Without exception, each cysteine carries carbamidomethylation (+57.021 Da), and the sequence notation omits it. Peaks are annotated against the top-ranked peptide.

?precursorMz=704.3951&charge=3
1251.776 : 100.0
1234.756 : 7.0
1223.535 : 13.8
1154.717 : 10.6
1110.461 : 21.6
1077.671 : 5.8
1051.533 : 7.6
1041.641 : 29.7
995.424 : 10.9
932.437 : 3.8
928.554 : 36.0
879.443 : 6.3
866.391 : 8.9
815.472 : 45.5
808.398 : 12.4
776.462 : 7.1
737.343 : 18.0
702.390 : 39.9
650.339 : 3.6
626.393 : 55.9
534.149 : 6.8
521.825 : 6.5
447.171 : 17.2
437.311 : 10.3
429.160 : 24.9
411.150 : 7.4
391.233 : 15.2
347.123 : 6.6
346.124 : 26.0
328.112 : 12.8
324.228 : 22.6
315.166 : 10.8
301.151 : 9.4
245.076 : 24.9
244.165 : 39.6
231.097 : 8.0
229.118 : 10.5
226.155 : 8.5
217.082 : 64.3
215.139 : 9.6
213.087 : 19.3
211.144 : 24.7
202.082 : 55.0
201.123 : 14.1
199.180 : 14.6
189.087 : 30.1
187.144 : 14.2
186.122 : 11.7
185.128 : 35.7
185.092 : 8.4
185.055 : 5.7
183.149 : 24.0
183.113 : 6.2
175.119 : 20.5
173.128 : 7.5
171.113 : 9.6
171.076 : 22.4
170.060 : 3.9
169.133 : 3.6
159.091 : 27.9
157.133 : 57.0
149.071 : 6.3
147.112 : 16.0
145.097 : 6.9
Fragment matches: 175.12 = y(1) +R, 702.39 = y(6), 815.47 = y(7) +L, 928.55 = y(8) +I, 1041.64 = y(9) +L, 1154.72 = y(10) +I, 1251.78 = y(11) +P, 626.39 = y(11)^2, 776.46 = y(14)^2 +SNV, 217.08 = b(2) +TD, 346.12 = b(3) +E, 447.17 = b(4) +T, 1234.76 = y(11)-NH3, 328.11 = b(3)-H2O, 429.16 = b(4)-H2O, 189.09 = a(2), 171.11 = internal-LG, 173.13 = internal-IS-CO, 183.11 = internal-IS-H2O, 183.15 = internal-PI-CO, 187.14 = internal-TI-CO, 201.12 = internal-IS, 202.08 = internal-SN, 211.14 = internal-PI, 213.09 = internal-ET-H2O, 215.14 = internal-TI, 229.12 = internal-ID, 231.10 = internal-ET, 245.08 = internal-DE, 301.15 = internal-SNV, 315.17 = internal-ISN, 324.23 = internal-PIL, 437.31 = internal-PILI
Proposed peptide: TDETISNVPILILGNKIDR
Confidence in the match: confident
PTMs: none
Elemental formula: C92H159N25O31
Monoisotopic mass: 2110.1634 Da
Cleavages seen: 11 of 18
Protein: Small COPII coat GTPase SAR1A (SAR1A, Q9NR31)
Location: 120-138
Protein's organism: Homo sapiens
Order taken from the database: T1-D2, S6-V8, G14-D18

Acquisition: Sampled organism(s): Homo sapiens. Proteomic study of a single rheumatoid arthritis patient with inadequate response to DMARDs, sampled before and after 4 months of IL6 receptor inhibition with tocilizumab. Five leukocyte populations (CD14, CD4, CD8, CD19, CD56) were isolated by positive enrichment and profiled, with three replicate runs per population and time point. Recorded for this sample: clinical group: rheumatoid arthritis; material: CD8+ T cells; method: LC-MS/MS Q Exactive. The data were collected using HCD fragmentation.